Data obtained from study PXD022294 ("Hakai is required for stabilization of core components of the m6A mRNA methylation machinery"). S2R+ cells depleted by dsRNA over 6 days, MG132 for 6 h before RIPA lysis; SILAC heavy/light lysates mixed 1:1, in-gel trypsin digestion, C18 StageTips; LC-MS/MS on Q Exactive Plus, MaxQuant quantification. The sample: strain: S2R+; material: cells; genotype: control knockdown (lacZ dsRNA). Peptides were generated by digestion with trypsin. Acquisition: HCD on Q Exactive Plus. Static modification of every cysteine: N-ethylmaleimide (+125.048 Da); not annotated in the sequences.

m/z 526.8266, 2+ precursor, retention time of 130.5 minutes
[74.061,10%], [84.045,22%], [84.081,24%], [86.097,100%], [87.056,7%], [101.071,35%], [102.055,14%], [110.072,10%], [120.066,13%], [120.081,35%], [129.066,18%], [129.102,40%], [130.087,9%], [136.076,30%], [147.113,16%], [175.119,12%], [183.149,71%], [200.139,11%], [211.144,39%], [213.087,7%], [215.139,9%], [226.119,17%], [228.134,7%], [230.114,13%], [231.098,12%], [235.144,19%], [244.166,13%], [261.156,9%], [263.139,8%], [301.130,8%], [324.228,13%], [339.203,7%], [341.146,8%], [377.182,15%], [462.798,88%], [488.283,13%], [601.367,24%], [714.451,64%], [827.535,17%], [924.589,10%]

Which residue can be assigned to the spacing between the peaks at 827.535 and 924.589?
Difference 97.054, in line with proline (P) (residue mass 97.053).

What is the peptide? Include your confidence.
GAPILLNLNK
Certainty: high
Could also be: none found

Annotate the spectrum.
y(1) 147.113 | y(2) 261.156 | y(4) 488.283 | y(5) 601.367 | y(6) 714.451 | y(7) 827.535 | y(8) 924.589 | y(8)(2+) 462.798 | b(2) 129.066 | b(3) 226.119 | b(4) 339.203 | y(1)-H2O 129.102 | y(1)-NH3 130.087 | a(2) 101.071 | internal PI-CO 183.149 | internal LN-CO 200.139 | internal PI 211.144 | internal LN 228.134 | internal PIL 324.228 | imm. K-NH3 84.081 | imm. L/I 86.097 | imm. N 87.056

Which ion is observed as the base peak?
You are looking at imm. L/I at m/z 86.097, which corresponds to the immonium ion of leucine or isoleucine.

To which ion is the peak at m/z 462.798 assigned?
m/z 462.798, ion y(8)(2+), the last 8 residues (PILLNLNK), charge 2+.

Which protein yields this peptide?
DNA replication ATP-dependent helicase/nuclease (Dna2, Q8IRL9), residues 630 to 639; number of other genes with the same peptide: 1.

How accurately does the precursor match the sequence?
Theory gives m/z 526.8268; the error is then -0.3 ppm.